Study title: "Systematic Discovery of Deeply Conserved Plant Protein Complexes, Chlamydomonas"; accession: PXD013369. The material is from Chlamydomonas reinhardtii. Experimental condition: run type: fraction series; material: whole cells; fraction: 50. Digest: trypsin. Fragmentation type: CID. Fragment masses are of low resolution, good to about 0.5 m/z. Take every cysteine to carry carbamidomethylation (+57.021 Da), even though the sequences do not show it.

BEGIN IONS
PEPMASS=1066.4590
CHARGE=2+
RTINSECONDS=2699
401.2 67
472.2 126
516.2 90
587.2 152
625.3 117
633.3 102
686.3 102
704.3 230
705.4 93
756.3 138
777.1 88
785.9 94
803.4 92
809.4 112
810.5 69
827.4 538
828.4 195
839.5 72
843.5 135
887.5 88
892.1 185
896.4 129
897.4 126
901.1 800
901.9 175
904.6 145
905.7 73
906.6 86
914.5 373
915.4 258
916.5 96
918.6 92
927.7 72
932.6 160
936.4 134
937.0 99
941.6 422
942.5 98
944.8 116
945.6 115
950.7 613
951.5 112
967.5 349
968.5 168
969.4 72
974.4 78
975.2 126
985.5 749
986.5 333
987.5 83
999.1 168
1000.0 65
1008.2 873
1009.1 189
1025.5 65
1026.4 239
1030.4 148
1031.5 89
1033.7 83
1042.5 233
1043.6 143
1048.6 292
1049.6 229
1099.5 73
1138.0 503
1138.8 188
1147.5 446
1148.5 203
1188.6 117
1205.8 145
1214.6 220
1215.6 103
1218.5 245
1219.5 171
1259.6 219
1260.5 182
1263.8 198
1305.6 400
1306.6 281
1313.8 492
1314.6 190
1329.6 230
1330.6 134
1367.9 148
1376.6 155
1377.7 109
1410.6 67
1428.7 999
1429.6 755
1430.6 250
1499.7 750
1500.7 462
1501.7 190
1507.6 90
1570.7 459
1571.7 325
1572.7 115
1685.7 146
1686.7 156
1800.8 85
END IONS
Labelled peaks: 625.3 (b6), 633.3 (y6), 686.3 (y7-H2O), 704.3 (y7), 705.4 (y7 iso1), 756.3 (b7), 803.4 (y8), 809.4 (b8-H2O), 810.5 (b8-H2O iso1), 827.4 (b8), 828.4 (b8 iso1), 843.5 (b18(2+)), 896.4 (b9-H2O), 901.1 (b19(2+)), 914.5 (b9), 915.4 (b9 iso1), 918.6 (y9), 950.7 (b20(2+)), 967.5 (b10-H2O), 968.5 (b10-H2O iso1), 985.5 (b10), 986.5 (b10 iso1), 1008.2 (b21(2+) or y21-H2O(2+)), 1025.5 (b11-NH3), 1042.5 (b11), 1043.6 (b11 iso1), 1099.5 (b12), 1147.5 (y12), 1148.5 (y12 iso1), 1214.6 (b13), 1215.6 (b13 iso1), 1218.5 (y13), 1219.5 (y13 iso1), 1305.6 (y14), 1306.6 (y14 iso1), 1329.6 (b14), 1330.6 (b14 iso1), 1376.6 (y15), 1377.7 (y15 iso1), 1410.6 (b15-H2O), 1428.7 (b15), 1429.6 (b15 iso1), 1499.7 (b16), 1500.7 (b16 iso1), 1507.6 (y16), 1570.7 (b17), 1571.7 (b17 iso1), 1685.7 (b18), 1686.7 (b18 iso1), 1800.8 (b19)
Top candidate: VHSVSDMASAGGDDVAADDVDV - 99%
Modifications: none
Molecular formula: C85H134N24O38S
Monoisotopic mass: 2130.9012 Da
Precursor error: +1.1 ppm
Share of listed intensity explained: 65%
Cleavages seen: 15 of 21
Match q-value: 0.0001
Protein match: ubiquitinyl hydrolase 1 (CHLRE_02g117850v5, A0A2K3E3G0)
Species: Chlamydomonas reinhardtii
Order taken from the database: V1-D6, D21-V22